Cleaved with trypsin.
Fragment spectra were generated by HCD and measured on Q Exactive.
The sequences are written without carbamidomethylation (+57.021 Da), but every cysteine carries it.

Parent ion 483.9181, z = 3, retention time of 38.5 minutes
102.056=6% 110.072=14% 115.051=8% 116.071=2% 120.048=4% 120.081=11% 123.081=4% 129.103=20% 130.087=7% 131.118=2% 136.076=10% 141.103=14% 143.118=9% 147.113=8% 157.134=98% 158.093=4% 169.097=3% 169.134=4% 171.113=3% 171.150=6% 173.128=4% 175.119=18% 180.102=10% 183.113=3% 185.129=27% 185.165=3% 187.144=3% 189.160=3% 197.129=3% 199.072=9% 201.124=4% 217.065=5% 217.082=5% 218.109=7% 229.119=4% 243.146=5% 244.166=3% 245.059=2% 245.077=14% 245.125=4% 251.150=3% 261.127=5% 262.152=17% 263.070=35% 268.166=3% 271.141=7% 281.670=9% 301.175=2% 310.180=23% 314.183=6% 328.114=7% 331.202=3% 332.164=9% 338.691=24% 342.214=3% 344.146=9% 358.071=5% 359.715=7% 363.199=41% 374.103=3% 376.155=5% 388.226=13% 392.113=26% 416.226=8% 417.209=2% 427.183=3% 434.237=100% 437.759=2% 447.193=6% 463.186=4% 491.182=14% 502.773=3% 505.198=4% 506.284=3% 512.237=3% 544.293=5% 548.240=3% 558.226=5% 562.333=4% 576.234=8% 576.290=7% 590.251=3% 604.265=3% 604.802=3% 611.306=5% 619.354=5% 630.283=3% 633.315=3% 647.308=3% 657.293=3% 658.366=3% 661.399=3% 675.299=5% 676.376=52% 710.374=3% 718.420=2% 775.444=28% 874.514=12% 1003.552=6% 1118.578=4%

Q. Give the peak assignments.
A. 102.06: Imm-E, 157.13: a2, 158.09: y1-NH3, 175.12: y1, 185.13: b2, 201.12: internal EV-CO, 217.08: internal DE-CO, 229.12: internal EV, 245.08: internal DE, 245.13: y2-NH3, 261.13: internal LM[+15.9949], 262.15: y2, 263.07: internal M[+15.9949]D, 268.17: b3-CH4SO, 314.18: internal K[+114.0429]A, 332.16: b3, 338.69: y5(2+), 342.21: internal VK[+114.0429], 344.15: internal DEV, 363.20: y3, 374.10: internal M[+15.9949]DE-H2O, 376.16: internal LM[+15.9949]D, 388.23: y6(2+), 392.11: internal M[+15.9949]DE, 416.23: y4-H2O, 417.21: y4-NH3, 434.24: y4, 437.76: y7(2+), 447.19: b4, 491.18: internal M[+15.9949]DEV, 505.20: internal LM[+15.9949]DE, 512.24: b5-CH4SO, 548.24: a5, 558.23: b5-H2O, 576.23: b5, 611.31: b6-CH4SO, 633.32: y10(2+), 647.31: a6, 657.29: b6-H2O, 658.37: y5-H2O, 675.30: b6, 676.38: y5, 710.37: b7-CH4SO, 775.44: y6, 874.51: y7, 1003.55: y8, 1118.58: y9

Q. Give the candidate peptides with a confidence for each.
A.
- ALM[+15.9949]DEVVK[+114.0429]ATSR, 0.99

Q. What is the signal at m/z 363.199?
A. m/z 363.199 represents y3, namely the last 3 residues (TSR), charge 1+.

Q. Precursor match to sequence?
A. Compared with the calculated m/z (483.9171), the error amounts to +2.2 ppm.